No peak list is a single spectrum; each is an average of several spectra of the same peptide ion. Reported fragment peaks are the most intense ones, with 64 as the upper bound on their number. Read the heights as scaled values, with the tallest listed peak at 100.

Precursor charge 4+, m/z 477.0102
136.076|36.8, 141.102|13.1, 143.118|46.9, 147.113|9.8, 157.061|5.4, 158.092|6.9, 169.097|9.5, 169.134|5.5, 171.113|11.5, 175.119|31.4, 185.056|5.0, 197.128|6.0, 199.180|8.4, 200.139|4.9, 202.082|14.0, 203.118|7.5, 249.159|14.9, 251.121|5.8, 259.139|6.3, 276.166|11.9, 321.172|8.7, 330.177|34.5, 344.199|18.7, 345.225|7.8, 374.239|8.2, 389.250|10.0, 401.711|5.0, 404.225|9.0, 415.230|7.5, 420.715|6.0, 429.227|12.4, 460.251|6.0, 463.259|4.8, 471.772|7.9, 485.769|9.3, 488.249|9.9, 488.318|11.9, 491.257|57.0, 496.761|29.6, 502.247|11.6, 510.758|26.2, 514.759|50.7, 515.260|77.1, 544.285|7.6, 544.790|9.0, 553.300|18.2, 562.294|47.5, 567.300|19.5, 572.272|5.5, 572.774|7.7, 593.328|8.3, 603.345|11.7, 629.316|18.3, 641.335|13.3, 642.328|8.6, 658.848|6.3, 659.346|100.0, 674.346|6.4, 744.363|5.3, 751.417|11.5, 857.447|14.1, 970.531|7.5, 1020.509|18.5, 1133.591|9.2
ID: DKRTENLYILPASQTR
Reliability: 99%
Molecular formula: C82H137N25O27 | Calculated monoisotopic mass: 1904.0116 Da | Share of listed intensity explained: 50% | Bond coverage: 10 of 15 | From protein: Septum site-determining protein MinD (minD, P0AEZ3)
Peaks accounted for:
| m/z | ion |
|---|---|
| 136.08 | imm(Y) |
| 141.10 | internal PA-CO |
| 158.09 | y1-NH3 |
| 169.10 | internal PA |
| 175.12 | y1 |
| 259.14 | y2-NH3 |
| 276.17 | y2 |
| 321.17 | y6-H2O++ |
| 330.18 | y6++ |
| 404.23 | y3 |
| 420.72 | b7-NH3++ |
| 429.23 | b7++ |
| 491.26 | y4 |
| 502.25 | b8-NH3++ |
| 510.76 | b8++ |
| 544.29 | y5-H2O |
| 562.29 | y5 |
| 567.30 | b9++ |
| 641.34 | y6-H2O |
| 642.33 | y6-H2O 13C |
| 659.35 | y6 |
| 744.36 | b6 |
| 857.45 | b7 |
| 1020.51 | b8 |
| 1133.59 | b9 |

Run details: The sample under study is from Escherichia coli. Method used for fragmentation: HCD.